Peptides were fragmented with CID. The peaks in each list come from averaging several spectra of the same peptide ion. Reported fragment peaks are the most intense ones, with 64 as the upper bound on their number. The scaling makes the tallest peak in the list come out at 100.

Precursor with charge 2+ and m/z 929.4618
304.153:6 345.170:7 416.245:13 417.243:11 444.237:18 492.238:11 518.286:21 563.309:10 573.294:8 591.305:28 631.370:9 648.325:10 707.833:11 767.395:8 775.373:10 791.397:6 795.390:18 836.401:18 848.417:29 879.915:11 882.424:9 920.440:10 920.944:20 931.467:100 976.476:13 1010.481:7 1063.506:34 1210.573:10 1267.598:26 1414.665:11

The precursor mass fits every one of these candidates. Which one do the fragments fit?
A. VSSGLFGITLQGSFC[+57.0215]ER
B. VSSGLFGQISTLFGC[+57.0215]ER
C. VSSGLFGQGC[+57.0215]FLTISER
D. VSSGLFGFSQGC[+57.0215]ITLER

Answer: D

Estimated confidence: 99%
Interpreted peaks: 417.24 -> y3; 518.29 -> y4; 631.37 -> y5; 791.40 -> y6; 848.42 -> y7; 976.48 -> y8; 1063.51 -> y9; 1210.57 -> y10; 1267.60 -> y11; 1414.67 -> y12; 707.83 -> y12²⁺; 836.40 -> y15²⁺; 879.92 -> y16²⁺; 444.24 -> b5; 591.31 -> b6; 648.33 -> b7; 795.39 -> b8; 882.42 -> b9; 1010.48 -> b10; 573.29 -> b6-H2O; 416.25 -> a5; 563.31 -> a6; 767.40 -> a8; 920.44 -> precursor-H2O²⁺; 920.94 -> precursor-NH3²⁺; 345.17 -> internal SSGL